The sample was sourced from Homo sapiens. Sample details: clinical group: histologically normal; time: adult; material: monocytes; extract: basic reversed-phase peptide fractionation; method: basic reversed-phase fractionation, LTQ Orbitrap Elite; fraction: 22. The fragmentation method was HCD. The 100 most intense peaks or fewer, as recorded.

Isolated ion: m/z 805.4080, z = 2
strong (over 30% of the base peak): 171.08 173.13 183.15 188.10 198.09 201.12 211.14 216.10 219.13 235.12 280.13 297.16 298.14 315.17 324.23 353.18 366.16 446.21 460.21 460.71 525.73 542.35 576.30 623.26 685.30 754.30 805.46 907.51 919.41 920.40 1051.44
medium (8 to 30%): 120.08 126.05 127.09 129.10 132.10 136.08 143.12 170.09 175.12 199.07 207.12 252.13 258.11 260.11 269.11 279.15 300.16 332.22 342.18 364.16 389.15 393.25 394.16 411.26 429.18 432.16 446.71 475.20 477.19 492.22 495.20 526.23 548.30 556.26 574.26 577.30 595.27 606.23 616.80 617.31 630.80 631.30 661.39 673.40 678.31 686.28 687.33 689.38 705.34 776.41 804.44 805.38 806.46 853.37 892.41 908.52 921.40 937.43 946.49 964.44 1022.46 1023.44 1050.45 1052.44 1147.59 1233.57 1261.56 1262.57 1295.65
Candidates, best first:
1. QSVMQEPHMPLLSI [0.99]
Chemical formula: C70H116N18O21S2
Calculated monoisotopic mass: 1608.8004 Da
Bonds covered: 9 of 13
Source protein: Rho GTPase-activating protein 45 (ARHGAP45, Q92619)
Measured neutral mass: 1608.801 Da
Explained peaks: 132.10 y1, 183.15 int PL-CO, 188.10 a2, 198.09 b2-H2O, 199.07 b2-NH3, 201.12 y2-H2O, 207.12 int PH-CO, 211.14 int PL, 216.10 b2, 219.13 y2, 235.12 int PH, 258.11 int QE, 260.11 int MQ, 269.11 int HM, 297.16 b3-H2O, 298.14 b3-NH3, 315.17 b3, 324.23 int PLL, 332.22 y3, 342.18 int MPL, 364.16 int EPH, 366.16 int PHM, 389.15 int MQE, 411.26 int PLLS, 429.18 b4-NH3, 446.21 b4, 460.21 b8-H2O++, 460.71 b8-H2O++ isotope, 492.22 int QEPH, 495.20 int EPHM, 525.73 b9-H2O++, 526.23 b9-H2O++ isotope, 542.35 y5, 556.26 b5-H2O, 576.30 int PHMPL, 577.30 int PHMPL isotope, 630.80 b11-H2O++, 631.30 b11-H2O++ isotope, 673.40 y6, 685.30 b6-H2O, 686.28 b6-NH3, 687.33 b12-H2O++, 689.38 int PHMPLL, 907.51 y8, 908.52 y8 isotope, 919.41 b8-H2O, 920.40 b8-NH3, 921.40 b8-NH3 isotope, 937.43 b8, 1050.45 b9-H2O, 1051.44 b9-NH3, 1052.44 b9-NH3 isotope, 1147.59 y10-NH3, 1261.56 b11-NH3, 1262.57 b11-NH3 isotope, 1295.65 y11